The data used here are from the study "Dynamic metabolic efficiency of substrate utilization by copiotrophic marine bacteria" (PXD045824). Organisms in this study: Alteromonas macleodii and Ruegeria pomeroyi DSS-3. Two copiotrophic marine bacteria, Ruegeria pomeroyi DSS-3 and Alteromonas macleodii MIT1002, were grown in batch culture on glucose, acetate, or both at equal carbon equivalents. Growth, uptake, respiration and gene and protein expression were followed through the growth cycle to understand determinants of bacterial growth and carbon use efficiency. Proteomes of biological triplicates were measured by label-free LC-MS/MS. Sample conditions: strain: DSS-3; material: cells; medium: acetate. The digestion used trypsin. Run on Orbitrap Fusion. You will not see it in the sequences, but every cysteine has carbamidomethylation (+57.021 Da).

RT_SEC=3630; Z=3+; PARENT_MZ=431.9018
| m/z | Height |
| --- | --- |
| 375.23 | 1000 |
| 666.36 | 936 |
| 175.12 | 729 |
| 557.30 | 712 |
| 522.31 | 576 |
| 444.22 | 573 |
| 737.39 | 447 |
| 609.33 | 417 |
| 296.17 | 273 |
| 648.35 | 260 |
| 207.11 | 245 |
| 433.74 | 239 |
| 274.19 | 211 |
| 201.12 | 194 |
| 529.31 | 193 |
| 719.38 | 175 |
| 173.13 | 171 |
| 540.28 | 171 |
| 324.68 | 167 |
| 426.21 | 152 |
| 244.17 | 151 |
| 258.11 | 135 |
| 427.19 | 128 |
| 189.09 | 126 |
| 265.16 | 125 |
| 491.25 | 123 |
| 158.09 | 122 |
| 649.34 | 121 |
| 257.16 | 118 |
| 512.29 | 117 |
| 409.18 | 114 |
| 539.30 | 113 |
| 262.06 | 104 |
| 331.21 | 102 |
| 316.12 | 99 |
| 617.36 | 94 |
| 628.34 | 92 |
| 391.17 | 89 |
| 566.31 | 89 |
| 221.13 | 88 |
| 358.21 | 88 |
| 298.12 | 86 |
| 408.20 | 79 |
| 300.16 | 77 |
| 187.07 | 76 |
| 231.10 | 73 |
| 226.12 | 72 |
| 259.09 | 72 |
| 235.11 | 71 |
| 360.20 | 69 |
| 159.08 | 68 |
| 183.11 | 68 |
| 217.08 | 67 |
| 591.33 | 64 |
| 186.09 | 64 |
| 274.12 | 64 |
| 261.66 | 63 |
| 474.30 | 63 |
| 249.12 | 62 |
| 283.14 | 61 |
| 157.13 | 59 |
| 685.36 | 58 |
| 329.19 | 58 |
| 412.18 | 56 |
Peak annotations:
175.12 y1
274.19 y2
375.23 y3
522.31 y4
261.66 y4^2
609.33 y5
666.36 y6
737.39 y7
300.16 b3
444.22 b5
557.30 b6
628.34 b7
685.36 b8
158.09 y1-NH3
257.16 y2-NH3
358.21 y3-NH3
591.33 y5-H2O
296.17 y5-H2O^2
648.35 y6-H2O
324.68 y6-H2O^2
719.38 y7-H2O
360.20 y7-H2O^2
226.12 b2-NH3
283.14 b3-NH3
426.21 b5-H2O
427.19 b5-NH3
539.30 b6-H2O
540.28 b6-NH3
529.31 a6
173.13 TV-CO internal
183.11 TV-H2O internal
201.12 TV internal
207.11 SF-CO internal
221.13 FT-CO internal
235.11 SF internal
249.12 FT internal
316.12 NGSG internal
Proposed sequence: KNGSGIAGSFTVR
How sure: 0.99
Elemental formula: C55H92N18O18 | Mass error: -0.1 ppm | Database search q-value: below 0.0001 | From protein: Large ribosomal subunit protein bL19 (rplS, Q5LNE8) | Taxon: Ruegeria pomeroyi | Order not shown by the fragments: K1-G3, S4-G5